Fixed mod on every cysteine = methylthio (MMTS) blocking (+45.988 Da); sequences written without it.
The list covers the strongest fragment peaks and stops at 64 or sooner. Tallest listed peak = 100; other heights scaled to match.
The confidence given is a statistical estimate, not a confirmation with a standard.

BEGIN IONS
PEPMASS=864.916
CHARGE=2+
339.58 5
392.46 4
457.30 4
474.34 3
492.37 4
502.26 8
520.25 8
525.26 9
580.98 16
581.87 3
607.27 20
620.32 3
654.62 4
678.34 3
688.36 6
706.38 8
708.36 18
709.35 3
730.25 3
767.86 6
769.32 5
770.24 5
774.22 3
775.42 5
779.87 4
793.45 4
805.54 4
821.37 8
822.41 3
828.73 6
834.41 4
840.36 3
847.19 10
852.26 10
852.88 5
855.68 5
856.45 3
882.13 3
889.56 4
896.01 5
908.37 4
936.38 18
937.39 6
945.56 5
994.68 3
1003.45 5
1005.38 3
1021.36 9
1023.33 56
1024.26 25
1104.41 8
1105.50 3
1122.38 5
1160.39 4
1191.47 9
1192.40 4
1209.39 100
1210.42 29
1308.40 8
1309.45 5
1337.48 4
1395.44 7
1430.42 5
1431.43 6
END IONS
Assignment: LGYSVWSDLTSQMNK
Confidence: high
Elemental formula: C76H117N19O25S; Calculated monoisotopic mass: 1727.8189 Da; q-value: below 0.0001; Protein match: Tumor protein D54 (BEMITA_LOCUS809, A0A9N9ZWY2); Position in protein: 242-256; Organism: Bemisia tabaci; Observed mass: 1727.817 Da; Order not fixed by the main ion series: L1-G2, Y3-S4, S11-Q12, M13-K15
Fragment ions:
ion	m/z
y10	1209.39
y9	1023.33
y10 13C	1210.42
y9 13C	1024.26
y5	607.27
y6	708.36
y8	936.38
b9	1021.36
b11-H2O or y10-H2O	1191.47
b10-H2O	1104.41
y11	1308.40
b6	706.38
y7	821.37
b6-H2O	688.36
y8 13C	937.39
b10	1122.38
b7-H2O	775.42
y11 13C	1309.45
b9-H2O	1003.45
b7	793.45
b12	1337.48
y13++	779.87
b8	908.37
b10-H2O 13C	1105.50
y7 13C	822.41
a6	678.34
y6 13C	709.35
y9-H2O	1005.38

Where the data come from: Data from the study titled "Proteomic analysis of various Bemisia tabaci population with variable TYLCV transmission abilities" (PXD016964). Sample origin: Bemisia tabaci. Recorded for this sample: material: whole adult insects; medium: cotton seedlings. Proteins were subjected to digestion with trypsin. Data were collected on LTQ Orbitrap Velos. Fragments were measured at unit resolution, so match them within 0.5 m/z.